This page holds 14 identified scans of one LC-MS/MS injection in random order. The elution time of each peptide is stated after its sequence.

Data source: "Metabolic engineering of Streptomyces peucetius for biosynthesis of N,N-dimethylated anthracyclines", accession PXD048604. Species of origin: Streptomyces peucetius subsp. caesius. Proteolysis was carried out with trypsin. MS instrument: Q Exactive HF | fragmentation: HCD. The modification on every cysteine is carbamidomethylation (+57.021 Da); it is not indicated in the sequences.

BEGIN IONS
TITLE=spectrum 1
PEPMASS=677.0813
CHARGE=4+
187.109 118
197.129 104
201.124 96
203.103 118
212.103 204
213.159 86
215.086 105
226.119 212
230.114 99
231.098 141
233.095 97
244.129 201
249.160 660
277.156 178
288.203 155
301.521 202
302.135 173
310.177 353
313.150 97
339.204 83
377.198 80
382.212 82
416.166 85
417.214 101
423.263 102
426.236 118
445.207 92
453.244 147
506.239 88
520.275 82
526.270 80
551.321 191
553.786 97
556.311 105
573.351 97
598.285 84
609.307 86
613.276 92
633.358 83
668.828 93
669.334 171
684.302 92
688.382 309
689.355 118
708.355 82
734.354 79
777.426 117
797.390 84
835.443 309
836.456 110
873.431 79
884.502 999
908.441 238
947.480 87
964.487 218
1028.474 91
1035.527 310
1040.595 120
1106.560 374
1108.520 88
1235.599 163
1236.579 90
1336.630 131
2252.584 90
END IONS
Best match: LYDKLSGMTGTAMTEAAEFHQIYK
Estimated probability: 0.99
Marked peaks: 310.177 is y2 +YK; 423.263 is y3 +I; 551.321 is y4 +Q; 688.382 is y5 +H; 835.443 is y6 +F; 964.487 is y7 +E; 1035.527 is y8 +A; 1106.560 is y9 +A; 553.786 is y9++; 1235.599 is y10 +E; 1336.630 is y11 +T; 668.828 is y11++; 734.354 is y12++ +M; 277.156 is b2 +LY; 520.275 is b4 +DK; 633.358 is b5 +L; 777.426 is b7 +SG; 908.441 is b8 +M; 947.480 is y7-NH3; 609.307 is y10-H2O++; 1028.474 is y19-NH3++; 249.160 is a2; 201.124 is internal-LS; 203.103 is internal-TE-CO; 212.103 is internal-GTA-H2O; 215.086 is internal-MT-H2O; 230.114 is internal-GTA; 231.098 is internal-TE; 233.095 is internal-MT; 302.135 is internal-TEA
Likely co-fragmented peptide: AATAGVPVDIWVR, 2+, precursor 677.88. Ions: 244.129 is b3; 573.351 is y4; 884.502 is y7; 1040.595 is y9
RT: 53.9 min

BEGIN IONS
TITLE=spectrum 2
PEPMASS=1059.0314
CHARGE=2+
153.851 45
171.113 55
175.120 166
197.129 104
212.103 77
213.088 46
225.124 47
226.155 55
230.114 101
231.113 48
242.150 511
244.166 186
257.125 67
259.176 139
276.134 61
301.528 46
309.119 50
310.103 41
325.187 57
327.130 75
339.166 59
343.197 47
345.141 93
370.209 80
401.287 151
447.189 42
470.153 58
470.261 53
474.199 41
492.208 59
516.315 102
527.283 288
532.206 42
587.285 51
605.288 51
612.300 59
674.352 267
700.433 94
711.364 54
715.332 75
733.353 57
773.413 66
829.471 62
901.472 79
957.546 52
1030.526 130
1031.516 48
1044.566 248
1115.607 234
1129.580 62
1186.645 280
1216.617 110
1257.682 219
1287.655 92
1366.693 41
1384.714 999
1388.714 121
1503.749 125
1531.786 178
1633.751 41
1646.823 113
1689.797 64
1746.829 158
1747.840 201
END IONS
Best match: GALQTDFPASVEQVFGPEPK
Estimated probability: 0.99
Marked peaks: 244.166 is y2 +PK; 470.261 is y4 +PE; 527.283 is y5 +G; 674.352 is y6 +F; 773.413 is y7 +V; 901.472 is y8 +Q; 1030.526 is y9 +E; 1129.580 is y10 +V; 1216.617 is y11 +S; 1287.655 is y12 +A; 1384.714 is y13 +P; 1531.786 is y14 +F; 1646.823 is y15 +D; 1747.840 is y16 +T; 242.150 is b3 +GAL; 370.209 is b4 +Q; 733.353 is b7 +TDF; 226.155 is y2-H2O; 1366.693 is y13-H2O; 715.332 is b7-H2O; 212.103 is internal-QT-H2O; 230.114 is internal-QT; 325.187 is internal-LQT-H2O; 327.130 is internal-QTD-H2O; 343.197 is internal-LQT; 345.141 is internal-QTD; 492.208 is internal-QTDF; 612.300 is internal-PASVEQ
RT: 61.7 min

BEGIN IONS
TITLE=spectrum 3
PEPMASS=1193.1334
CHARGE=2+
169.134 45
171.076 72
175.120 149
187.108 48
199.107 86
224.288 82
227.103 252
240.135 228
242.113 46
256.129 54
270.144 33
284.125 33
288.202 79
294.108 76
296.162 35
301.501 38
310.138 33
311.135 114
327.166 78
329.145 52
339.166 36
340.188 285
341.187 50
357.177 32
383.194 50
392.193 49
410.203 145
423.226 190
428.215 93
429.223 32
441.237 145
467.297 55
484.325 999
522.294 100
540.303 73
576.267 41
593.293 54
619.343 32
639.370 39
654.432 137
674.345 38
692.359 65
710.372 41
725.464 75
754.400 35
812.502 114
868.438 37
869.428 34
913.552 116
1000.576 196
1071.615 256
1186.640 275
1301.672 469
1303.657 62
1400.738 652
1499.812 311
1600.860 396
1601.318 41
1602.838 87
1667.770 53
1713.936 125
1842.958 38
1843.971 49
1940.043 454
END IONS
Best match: ASVSTPELTVVDDASTSAGIPVLR
Estimated probability: 0.99
Marked peaks: 175.120 is y1 +R; 288.202 is y2 +L; 484.325 is y4 +PV; 654.432 is y6 +GI; 725.464 is y7 +A; 812.502 is y8 +S; 913.552 is y9 +T; 1000.576 is y10 +S; 1071.615 is y11 +A; 1186.640 is y12 +D; 1301.672 is y13 +D; 1400.738 is y14 +V; 1499.812 is y15 +V; 1600.860 is y16 +T; 1713.936 is y17 +L; 1842.958 is y18 +E; 1940.043 is y19 +P; 467.297 is y4-NH3; 692.359 is y14-NH3++; 240.135 is b3-H2O; 327.166 is b4-H2O; 428.215 is b5-H2O; 868.438 is b9-H2O; 187.108 is internal-SV; 199.107 is internal-TP; 227.103 is internal-PE; 340.188 is internal-PEL; 441.237 is internal-TPEL; 540.303 is internal-PELTV; 639.370 is internal-PELTVV; 1843.971 is y18 M+1
RT: 59.8 min

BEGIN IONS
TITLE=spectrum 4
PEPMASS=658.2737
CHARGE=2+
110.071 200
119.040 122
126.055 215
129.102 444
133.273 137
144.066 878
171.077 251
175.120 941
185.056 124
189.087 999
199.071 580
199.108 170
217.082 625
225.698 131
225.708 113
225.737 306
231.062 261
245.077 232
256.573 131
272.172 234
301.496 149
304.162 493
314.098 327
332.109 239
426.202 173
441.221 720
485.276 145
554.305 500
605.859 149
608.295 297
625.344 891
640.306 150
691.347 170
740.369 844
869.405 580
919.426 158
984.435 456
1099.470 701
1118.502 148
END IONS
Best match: DTDDEDALHER
Estimated probability: 0.99
Marked peaks: 175.120 is y1 +R; 304.162 is y2 +E; 441.221 is y3 +H; 554.305 is y4 +L; 625.344 is y5 +A; 740.369 is y6 +D; 869.405 is y7 +E; 984.435 is y8 +D; 1099.470 is y9 +D; 217.082 is b2 +DT; 332.109 is b3 +D; 426.202 is y7-H2O++; 199.071 is b2-H2O; 314.098 is b3-H2O; 189.087 is a2; 231.062 is internal-DD; 245.077 is internal-DE; 110.071 is H immonium
RT: 20.1 min

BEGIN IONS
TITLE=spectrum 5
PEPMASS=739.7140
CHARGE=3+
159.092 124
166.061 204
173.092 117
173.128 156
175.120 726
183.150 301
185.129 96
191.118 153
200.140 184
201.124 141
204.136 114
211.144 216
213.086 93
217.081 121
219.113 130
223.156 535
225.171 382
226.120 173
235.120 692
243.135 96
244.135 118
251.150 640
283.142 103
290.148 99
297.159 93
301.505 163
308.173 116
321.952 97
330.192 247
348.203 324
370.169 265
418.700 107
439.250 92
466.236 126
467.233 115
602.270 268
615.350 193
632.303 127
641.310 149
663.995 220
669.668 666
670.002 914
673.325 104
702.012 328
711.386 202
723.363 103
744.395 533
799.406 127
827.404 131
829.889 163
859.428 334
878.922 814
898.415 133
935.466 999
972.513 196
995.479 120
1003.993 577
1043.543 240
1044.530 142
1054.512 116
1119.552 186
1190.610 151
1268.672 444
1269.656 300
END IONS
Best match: LPHLCGRDPQALDEQQIAR
Estimated probability: 0.99
Marked peaks: 175.120 is y1 +R; 615.350 is y5; 744.395 is y6 +E; 859.428 is y7 +D; 972.513 is y8 +L; 1043.543 is y9 +A; 1268.672 is y11 +PQ; 878.922 is y15++; 935.466 is y16++ +L; 1003.993 is y17++ +H; 669.668 is y17+++; 702.012 is y18+++ +P; 211.144 is b2 +LP; 348.203 is b3 +H; 995.479 is y17-NH3++; 330.192 is b3-H2O; 466.236 is b8-H2O++; 183.150 is a2; 670.002 is y17+++ M+1
RT: 35.6 min

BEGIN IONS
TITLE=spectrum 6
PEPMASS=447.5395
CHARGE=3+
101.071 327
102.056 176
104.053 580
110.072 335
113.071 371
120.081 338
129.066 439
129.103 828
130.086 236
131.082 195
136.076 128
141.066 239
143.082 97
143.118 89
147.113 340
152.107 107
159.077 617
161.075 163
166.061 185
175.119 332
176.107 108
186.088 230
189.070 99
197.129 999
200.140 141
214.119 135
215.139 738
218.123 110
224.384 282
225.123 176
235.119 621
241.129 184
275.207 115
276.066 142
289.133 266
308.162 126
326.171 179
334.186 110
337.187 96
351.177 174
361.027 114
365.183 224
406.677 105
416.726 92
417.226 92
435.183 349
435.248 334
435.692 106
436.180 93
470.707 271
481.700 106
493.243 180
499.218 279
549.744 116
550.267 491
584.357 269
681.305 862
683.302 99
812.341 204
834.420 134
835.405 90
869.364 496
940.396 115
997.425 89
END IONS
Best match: ELTGAGMMDCKK
Estimated probability: 0.99
Marked peaks: 147.113 is y1 +K; 275.207 is y2 +K; 218.123 is y3++ +C; 550.267 is y4 +D; 681.305 is y5 +M; 812.341 is y6 +M; 406.677 is y6++; 869.364 is y7 +G; 435.183 is y7++; 940.396 is y8 +A; 470.707 is y8++; 997.425 is y9 +G; 499.218 is y9++; 549.744 is y10++ +T; 129.103 is y1-H2O; 130.086 is y1-NH3; 417.226 is y3-H2O; 225.123 is b2-H2O; 326.171 is b3-H2O; 102.056 is a1; 215.139 is a2; 186.088 is internal-GAG; 104.053 is M immonium
RT: 26.4 min

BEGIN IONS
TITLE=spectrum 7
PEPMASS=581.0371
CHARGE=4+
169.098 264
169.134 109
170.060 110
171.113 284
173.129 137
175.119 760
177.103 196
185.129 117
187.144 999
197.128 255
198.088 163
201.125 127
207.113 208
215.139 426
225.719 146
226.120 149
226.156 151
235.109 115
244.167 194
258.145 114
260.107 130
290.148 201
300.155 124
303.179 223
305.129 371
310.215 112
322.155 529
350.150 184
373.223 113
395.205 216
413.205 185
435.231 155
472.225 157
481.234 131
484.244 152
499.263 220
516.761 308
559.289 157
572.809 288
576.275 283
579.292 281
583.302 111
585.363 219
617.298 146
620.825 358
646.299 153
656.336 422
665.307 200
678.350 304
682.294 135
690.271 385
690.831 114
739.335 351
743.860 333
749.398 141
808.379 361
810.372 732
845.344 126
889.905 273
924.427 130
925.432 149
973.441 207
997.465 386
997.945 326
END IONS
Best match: ITIGSAYEMDKDEHTEIRGR
Estimated probability: 0.99
Marked peaks: 175.119 is y1 +R; 499.263 is y8++; 620.825 is y10++ +KD; 743.860 is y12++ +MD; 808.379 is y13++ +E; 889.905 is y14++ +Y; 925.432 is y15++ +A; 646.299 is y16+++ +S; 997.465 is y17++ +G; 665.307 is y17+++; 215.139 is b2 +IT; 197.128 is b2-H2O; 310.215 is b3-H2O; 187.144 is a2; 258.145 is internal-IGS
RT: 32.7 min

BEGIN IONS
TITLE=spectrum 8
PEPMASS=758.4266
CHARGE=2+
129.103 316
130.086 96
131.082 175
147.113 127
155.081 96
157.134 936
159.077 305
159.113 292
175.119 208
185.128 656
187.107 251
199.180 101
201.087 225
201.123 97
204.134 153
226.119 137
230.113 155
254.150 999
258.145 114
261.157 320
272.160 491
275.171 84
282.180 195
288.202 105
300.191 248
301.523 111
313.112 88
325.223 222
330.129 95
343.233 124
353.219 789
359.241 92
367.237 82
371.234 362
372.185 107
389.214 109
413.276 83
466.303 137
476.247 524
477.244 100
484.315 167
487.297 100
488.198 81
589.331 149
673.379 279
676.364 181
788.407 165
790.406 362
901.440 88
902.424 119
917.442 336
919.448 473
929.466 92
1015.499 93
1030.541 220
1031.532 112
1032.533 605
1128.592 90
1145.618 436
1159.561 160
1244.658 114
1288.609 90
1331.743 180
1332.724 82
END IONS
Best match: AISVIIENSLSQNK
Estimated probability: 0.99
Marked peaks: 147.113 is y1 +K; 261.157 is y2 +N; 389.214 is y3 +Q; 476.247 is y4 +S; 589.331 is y5 +L; 676.364 is y6 +S; 790.406 is y7 +N; 919.448 is y8 +E; 1032.533 is y9 +I; 1145.618 is y10 +I; 185.128 is b2 +AI; 272.160 is b3 +S; 484.315 is b5 +VI; 129.103 is y1-H2O; 130.086 is y1-NH3; 372.185 is y3-NH3; 901.440 is y8-H2O; 902.424 is y8-NH3; 1015.499 is y9-NH3; 1128.592 is y10-NH3; 254.150 is b3-H2O; 353.219 is b4-H2O; 466.303 is b5-H2O; 157.134 is a2; 159.113 is internal-SV-CO; 187.107 is internal-SV; 201.123 is internal-IS; 282.180 is internal-ISV-H2O; 300.191 is internal-ISV; 413.276 is internal-ISVI
RT: 47.5 min

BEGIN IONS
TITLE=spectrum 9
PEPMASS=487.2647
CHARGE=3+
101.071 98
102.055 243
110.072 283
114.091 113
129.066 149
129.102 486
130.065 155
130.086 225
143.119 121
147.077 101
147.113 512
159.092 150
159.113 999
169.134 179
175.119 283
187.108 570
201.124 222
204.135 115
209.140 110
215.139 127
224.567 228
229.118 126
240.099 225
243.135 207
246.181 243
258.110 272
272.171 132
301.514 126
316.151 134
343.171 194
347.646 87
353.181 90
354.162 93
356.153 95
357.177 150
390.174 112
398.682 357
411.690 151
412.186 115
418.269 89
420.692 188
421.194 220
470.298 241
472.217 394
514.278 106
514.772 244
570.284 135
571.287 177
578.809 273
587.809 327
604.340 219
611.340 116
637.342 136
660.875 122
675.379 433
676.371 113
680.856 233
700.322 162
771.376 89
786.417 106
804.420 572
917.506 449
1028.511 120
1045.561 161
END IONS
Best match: VSVEQLEAARTEK
Estimated probability: 0.99
Marked peaks: 147.113 is y1 +K; 604.340 is y5; 675.379 is y6 +A; 804.420 is y7 +E; 917.506 is y8 +L; 1045.561 is y9 +Q; 587.809 is y10++ +E; 637.342 is y11++ +V; 680.856 is y12++ +S; 187.108 is b2 +VS; 129.102 is y1-H2O; 130.086 is y1-NH3; 786.417 is y7-H2O; 514.278 is y9-H2O++; 514.772 is y9-NH3++; 578.809 is y10-H2O++; 159.113 is a2; 201.124 is internal-VE-CO; 215.139 is internal-LE-CO; 229.118 is internal-VE; 240.099 is internal-EQ-H2O; 243.135 is internal-LE; 258.110 is internal-EQ; 316.151 is internal-SVE; 357.177 is internal-VEQ; 101.071 is Q immonium; 102.055 is E immonium
RT: 31.4 min

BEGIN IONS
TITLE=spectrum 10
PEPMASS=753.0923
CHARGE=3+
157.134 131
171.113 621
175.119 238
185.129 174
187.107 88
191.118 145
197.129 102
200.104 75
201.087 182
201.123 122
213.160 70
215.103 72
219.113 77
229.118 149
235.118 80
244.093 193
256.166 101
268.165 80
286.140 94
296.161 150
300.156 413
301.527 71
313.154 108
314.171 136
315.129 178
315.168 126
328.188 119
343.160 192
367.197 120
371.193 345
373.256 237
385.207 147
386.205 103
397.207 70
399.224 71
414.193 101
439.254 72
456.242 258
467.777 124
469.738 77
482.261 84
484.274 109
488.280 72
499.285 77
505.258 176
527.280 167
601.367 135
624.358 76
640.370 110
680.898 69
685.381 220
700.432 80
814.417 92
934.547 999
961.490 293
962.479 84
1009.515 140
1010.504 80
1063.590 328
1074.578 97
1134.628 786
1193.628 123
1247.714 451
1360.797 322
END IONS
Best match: AVEALAGADVLIAEPHVLDVVR
Estimated probability: 0.99
Marked peaks: 175.119 is y1 +R; 373.256 is y3 +VV; 488.280 is y4 +D; 601.367 is y5 +L; 700.432 is y6 +V; 934.547 is y8 +PH; 467.777 is y8++; 1063.590 is y9 +E; 1134.628 is y10 +A; 1247.714 is y11 +I; 624.358 is y11++; 1360.797 is y12 +L; 680.898 is y12++; 171.113 is b2 +AV; 300.156 is b3 +E; 371.193 is b4 +A; 484.274 is b5 +L; 157.134 is internal-AL-CO; 185.129 is internal-AL; 187.107 is internal-DV-CO; 200.104 is internal-AGA; 201.087 is internal-EA; 201.123 is internal-VE-CO; 213.160 is internal-VL; 215.103 is internal-DV; 229.118 is internal-VE; 235.118 is internal-PH; 244.093 is internal-GAD; 256.166 is internal-ALA; 286.140 is internal-ADV; 296.161 is internal-EAL-H2O; 314.171 is internal-EAL; 315.129 is internal-AGAD; 328.188 is internal-DVL; 343.160 is internal-GADV; 385.207 is internal-EALA; 399.224 is internal-ADVL
RT: 63.0 min

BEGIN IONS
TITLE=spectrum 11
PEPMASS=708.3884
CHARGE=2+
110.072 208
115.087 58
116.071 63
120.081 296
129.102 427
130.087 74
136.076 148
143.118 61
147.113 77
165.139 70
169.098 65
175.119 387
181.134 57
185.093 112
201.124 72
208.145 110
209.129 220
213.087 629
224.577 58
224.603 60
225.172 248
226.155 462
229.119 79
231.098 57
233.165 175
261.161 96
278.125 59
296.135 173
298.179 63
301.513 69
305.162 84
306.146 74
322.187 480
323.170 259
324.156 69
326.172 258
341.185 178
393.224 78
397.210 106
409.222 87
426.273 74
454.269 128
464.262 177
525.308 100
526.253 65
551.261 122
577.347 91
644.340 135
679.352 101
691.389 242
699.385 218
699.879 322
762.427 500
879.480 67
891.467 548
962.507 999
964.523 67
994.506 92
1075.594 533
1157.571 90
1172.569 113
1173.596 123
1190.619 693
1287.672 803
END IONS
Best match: KPDIAEANIAAFR
Estimated probability: 0.99
Marked peaks: 175.119 is y1 +R; 322.187 is y2 +F; 393.224 is y3 +A; 464.262 is y4 +A; 577.347 is y5 +I; 691.389 is y6 +N; 762.427 is y7 +A; 891.467 is y8 +E; 962.507 is y9 +A; 1075.594 is y10 +I; 1190.619 is y11 +D; 1287.672 is y12 +P; 644.340 is y12++; 226.155 is b2 +KP; 341.185 is b3 +D; 454.269 is b4 +I; 525.308 is b5 +A; 305.162 is y2-NH3; 1173.596 is y11-NH3; 208.145 is b2-H2O; 209.129 is b2-NH3; 323.170 is b3-H2O; 324.156 is b3-NH3; 426.273 is a4; 699.385 is p-H2O++; 699.879 is p-NH3++; 185.093 is internal-PD-CO; 201.124 is internal-DI-CO; 213.087 is internal-PD; 229.119 is internal-DI; 326.172 is internal-PDI; 397.210 is internal-PDIA; 526.253 is internal-PDIAE; 120.081 is F immonium
RT: 40.4 min

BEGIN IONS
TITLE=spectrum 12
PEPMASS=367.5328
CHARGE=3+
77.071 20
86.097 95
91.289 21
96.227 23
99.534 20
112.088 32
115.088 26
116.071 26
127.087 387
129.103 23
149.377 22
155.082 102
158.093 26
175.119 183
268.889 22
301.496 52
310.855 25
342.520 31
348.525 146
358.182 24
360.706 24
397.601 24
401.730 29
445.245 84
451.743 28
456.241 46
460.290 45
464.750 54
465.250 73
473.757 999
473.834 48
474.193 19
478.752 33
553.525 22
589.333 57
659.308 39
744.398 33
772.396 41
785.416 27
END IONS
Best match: GPGSGRETAIR
Estimated probability: 0.99
Marked peaks: 175.119 is y1 +R; 460.290 is y4 +TAI; 589.333 is y5 +E; 401.730 is y7++ +GR; 445.245 is y8++ +S; 473.757 is y9++ +G; 348.525 is y10+++ +P; 155.082 is b2 +GP; 158.093 is y1-NH3; 785.416 is y7-NH3; 464.750 is y9-H2O++; 465.250 is y9-NH3++; 127.087 is a2; 358.182 is internal-GSGR; 86.097 is L/I immonium; 112.088 is R-NH3 immonium
RT: 17.3 min

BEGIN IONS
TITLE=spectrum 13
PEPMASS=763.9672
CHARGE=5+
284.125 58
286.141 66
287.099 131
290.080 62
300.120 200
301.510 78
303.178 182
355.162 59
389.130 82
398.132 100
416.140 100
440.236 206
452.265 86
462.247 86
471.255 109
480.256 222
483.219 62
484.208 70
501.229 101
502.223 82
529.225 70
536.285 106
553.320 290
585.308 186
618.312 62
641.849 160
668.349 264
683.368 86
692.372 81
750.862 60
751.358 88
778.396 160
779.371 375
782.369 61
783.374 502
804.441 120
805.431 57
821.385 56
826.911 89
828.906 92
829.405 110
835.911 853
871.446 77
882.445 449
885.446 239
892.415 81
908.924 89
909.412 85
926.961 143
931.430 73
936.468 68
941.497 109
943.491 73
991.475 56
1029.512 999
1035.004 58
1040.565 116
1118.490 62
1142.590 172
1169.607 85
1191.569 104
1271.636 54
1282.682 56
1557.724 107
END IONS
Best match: ALGTHPGGIHVELTGDDVTECVGGGDEIFVDDLHQR
Estimated probability: 0.99
Marked peaks: 303.178 is y2 +QR; 440.236 is y3 +H; 553.320 is y4 +L; 668.349 is y5 +D; 783.374 is y6 +D; 882.445 is y7 +V; 1029.512 is y8 +F; 1142.590 is y9 +I; 1271.636 is y10 +E; 750.862 is y13++ +GGD; 1557.724 is y14 +G; 779.371 is y14++; 828.906 is y15++ +V; 908.924 is y16++ +C; 480.256 is b5; 804.441 is b9; 941.497 is b10 +H; 471.255 is b10++; 1040.565 is b11 +V; 1169.607 is b12 +E; 585.308 is b12++; 1282.682 is b13 +L; 641.849 is b13++; 692.372 is b14++ +T; 778.396 is b16++ +GD; 835.911 is b17++ +D; 885.446 is b18++ +V; 462.247 is b5-H2O; 683.368 is b14-H2O++; 826.911 is b17-H2O++; 926.961 is b19-H2O++; 991.475 is b20-H2O++; 452.265 is a5; 287.099 is internal-GGGD; 290.080 is internal-EC; 389.130 is internal-TGDD; 751.358 is y13++ M+1; 829.405 is y15++ M+1
RT: 52.2 min

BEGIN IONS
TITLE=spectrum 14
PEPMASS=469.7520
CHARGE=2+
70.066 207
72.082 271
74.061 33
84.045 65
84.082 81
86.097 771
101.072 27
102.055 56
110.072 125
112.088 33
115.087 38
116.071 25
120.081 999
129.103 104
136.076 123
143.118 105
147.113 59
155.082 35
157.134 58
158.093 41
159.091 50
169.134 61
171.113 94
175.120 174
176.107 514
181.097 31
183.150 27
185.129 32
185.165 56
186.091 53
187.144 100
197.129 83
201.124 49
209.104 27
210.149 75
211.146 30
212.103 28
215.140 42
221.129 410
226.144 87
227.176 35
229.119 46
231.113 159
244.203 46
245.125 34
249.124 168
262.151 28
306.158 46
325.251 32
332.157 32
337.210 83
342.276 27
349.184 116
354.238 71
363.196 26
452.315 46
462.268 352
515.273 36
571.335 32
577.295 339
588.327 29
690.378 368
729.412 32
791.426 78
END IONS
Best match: FTLDLSSR
Estimated probability: 0.99
Marked peaks: 175.120 is y1 +R; 262.151 is y2 +S; 349.184 is y3 +S; 462.268 is y4 +L; 577.295 is y5 +D; 690.378 is y6 +L; 791.426 is y7 +T; 249.124 is b2 +FT; 158.093 is y1-NH3; 245.125 is y2-NH3; 332.157 is y3-NH3; 231.113 is b2-H2O; 221.129 is a2; 187.144 is internal-TL-CO; 197.129 is internal-TL-H2O; 201.124 is internal-LS; 215.140 is internal-TL; 229.119 is internal-LD; 74.061 is T immonium; 86.097 is L/I immonium; 112.088 is R-NH3 immonium; 120.081 is F immonium
RT: 43.3 min